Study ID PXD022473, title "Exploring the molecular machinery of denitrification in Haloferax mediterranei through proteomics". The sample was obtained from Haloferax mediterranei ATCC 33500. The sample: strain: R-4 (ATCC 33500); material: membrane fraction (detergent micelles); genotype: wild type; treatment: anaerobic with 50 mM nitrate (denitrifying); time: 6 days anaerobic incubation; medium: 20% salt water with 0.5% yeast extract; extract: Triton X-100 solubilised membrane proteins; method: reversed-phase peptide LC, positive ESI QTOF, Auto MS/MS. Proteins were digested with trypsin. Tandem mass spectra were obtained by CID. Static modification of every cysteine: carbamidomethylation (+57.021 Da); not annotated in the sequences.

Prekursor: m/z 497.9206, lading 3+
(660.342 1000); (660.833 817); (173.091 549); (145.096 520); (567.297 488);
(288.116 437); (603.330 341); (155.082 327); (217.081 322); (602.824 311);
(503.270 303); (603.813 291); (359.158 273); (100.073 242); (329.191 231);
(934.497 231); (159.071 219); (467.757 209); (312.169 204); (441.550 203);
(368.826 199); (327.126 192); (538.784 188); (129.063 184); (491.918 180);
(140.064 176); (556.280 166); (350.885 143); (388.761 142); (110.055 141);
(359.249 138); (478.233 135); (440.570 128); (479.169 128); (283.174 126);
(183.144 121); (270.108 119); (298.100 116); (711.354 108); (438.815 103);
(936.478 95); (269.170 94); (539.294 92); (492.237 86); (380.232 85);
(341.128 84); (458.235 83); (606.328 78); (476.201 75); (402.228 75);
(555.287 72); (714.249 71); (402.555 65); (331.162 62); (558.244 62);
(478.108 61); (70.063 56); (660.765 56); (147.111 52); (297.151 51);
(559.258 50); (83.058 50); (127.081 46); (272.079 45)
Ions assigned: 329.19 [y3]; 458.24 [y4]; 555.29 [y5]; 934.50 [y9]; 467.76 [y9++]; 503.27 [y10++]; 538.78 [y11++]; 567.30 [y12++]; 602.82 [y13++]; 660.34 [y14++]; 173.09 [b2]; 288.12 [b3]; 359.16 [b4]; 558.24 [b7]; 312.17 [y3-NH3]; 155.08 [b2-H2O]; 270.11 [b3-H2O]; 145.10 [a2]; 491.92 [precursor-H2O+++]; 492.24 [precursor-NH3+++]; 217.08 [int(TD)]; 283.17 [int(GPK)]; 70.06 [immonium P]; 603.33 [y13++ isotope]
Putative IDs:
1. ATDAGAAPGPKPEPGR - very strong, 99%
PTMs: none
Molecular formula: C63H102N20O22
Theoretical neutral mass: 1490.7478 Da
Matched intensity: 56%
Bonds covered: 9 of 15
Organism: Haloferax mediterranei